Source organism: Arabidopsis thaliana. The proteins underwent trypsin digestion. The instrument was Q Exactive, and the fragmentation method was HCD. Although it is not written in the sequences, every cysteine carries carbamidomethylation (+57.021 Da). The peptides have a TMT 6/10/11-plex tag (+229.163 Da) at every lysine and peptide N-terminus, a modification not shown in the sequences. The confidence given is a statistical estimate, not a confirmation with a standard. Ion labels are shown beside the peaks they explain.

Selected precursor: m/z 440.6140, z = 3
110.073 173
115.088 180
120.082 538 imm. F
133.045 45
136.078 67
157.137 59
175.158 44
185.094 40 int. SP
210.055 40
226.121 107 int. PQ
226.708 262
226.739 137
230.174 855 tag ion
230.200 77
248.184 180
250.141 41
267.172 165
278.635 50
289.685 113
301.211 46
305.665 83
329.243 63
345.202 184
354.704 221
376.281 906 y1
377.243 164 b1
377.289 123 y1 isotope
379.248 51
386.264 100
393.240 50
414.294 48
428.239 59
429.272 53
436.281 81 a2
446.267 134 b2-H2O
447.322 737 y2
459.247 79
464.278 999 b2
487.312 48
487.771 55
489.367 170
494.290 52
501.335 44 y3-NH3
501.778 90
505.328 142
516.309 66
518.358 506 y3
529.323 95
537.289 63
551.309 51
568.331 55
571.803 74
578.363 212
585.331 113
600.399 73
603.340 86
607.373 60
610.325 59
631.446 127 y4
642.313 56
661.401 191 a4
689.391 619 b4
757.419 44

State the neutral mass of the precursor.
Take the m/z, subtract 1.00728, multiply what remains by 3, and you get 1318.820 Da.

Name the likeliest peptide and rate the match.
FSPQLAAK - very strong

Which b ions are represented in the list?
b1, b2 and b4.

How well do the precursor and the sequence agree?
Theoretical m/z 440.6078; mass error +14.1 ppm.